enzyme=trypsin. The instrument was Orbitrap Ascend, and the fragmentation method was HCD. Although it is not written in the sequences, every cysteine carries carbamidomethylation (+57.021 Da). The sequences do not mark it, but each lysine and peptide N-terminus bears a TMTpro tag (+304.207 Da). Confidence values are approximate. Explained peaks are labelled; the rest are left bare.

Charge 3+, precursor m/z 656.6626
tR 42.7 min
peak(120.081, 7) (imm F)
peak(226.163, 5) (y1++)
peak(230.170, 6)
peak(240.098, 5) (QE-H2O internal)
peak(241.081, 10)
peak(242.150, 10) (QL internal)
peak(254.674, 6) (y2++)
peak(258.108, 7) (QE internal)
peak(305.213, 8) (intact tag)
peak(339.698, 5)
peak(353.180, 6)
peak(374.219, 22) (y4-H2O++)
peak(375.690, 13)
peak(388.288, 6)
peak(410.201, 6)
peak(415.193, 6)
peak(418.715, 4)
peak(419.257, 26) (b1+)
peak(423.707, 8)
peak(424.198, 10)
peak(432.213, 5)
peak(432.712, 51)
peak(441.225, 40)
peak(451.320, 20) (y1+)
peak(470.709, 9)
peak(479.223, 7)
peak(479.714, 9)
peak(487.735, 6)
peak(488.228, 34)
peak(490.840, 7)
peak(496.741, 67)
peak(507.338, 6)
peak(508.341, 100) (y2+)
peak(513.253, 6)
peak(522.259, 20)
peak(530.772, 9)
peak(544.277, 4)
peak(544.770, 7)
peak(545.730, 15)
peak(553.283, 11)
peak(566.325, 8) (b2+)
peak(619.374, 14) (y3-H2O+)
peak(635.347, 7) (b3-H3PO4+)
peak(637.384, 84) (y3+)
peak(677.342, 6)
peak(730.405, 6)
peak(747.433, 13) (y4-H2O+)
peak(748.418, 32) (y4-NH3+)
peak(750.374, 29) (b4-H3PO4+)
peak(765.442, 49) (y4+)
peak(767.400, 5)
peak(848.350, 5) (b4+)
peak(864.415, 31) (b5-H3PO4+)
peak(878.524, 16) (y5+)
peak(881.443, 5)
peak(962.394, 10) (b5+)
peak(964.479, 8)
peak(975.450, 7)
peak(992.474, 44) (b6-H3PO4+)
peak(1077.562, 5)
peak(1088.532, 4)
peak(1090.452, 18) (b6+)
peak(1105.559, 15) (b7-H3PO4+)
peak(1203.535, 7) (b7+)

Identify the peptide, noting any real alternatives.
NFS[+79.9663]DNQLQEGK (near certain, 99%)

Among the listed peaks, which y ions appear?
y1, y2, y3, y4 and y5.